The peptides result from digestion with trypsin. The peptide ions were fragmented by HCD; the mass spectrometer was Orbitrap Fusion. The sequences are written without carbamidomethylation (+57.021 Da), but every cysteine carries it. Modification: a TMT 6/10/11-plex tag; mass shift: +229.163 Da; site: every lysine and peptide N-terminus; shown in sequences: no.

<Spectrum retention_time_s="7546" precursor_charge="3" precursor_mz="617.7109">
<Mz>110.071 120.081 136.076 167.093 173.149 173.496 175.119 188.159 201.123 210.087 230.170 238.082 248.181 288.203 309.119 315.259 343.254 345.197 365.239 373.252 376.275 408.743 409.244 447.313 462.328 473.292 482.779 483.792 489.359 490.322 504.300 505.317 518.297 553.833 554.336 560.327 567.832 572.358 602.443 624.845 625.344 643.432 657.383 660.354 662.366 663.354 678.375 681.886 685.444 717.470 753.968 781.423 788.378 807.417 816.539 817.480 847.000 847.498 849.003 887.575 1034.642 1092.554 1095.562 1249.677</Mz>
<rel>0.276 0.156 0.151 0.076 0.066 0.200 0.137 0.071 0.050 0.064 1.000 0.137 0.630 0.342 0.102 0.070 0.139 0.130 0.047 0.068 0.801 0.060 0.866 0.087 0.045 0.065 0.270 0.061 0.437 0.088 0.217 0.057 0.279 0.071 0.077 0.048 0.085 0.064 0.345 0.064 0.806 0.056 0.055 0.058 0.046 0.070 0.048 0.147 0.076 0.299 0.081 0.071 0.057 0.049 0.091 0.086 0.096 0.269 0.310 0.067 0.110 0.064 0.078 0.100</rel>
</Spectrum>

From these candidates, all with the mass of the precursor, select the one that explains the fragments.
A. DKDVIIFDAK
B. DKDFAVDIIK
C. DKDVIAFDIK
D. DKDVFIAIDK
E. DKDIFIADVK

B, i.e. DKDFAVDIIK.

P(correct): 0.99
Peak annotations: 120.081 Imm-F; 230.170 whole tag; 345.197 b1; 376.275 y1; 409.244 b3²⁺; 473.292 int. KD; 482.779 b4²⁺; 489.359 y2; 518.297 b5²⁺; 567.832 b6²⁺; 602.443 y3; 625.344 b7²⁺; 681.886 b8²⁺; 717.470 y4; 753.968 y9²⁺; 816.539 y5; 817.480 b3; 887.575 y6; 1034.642 y7; 1249.677 b7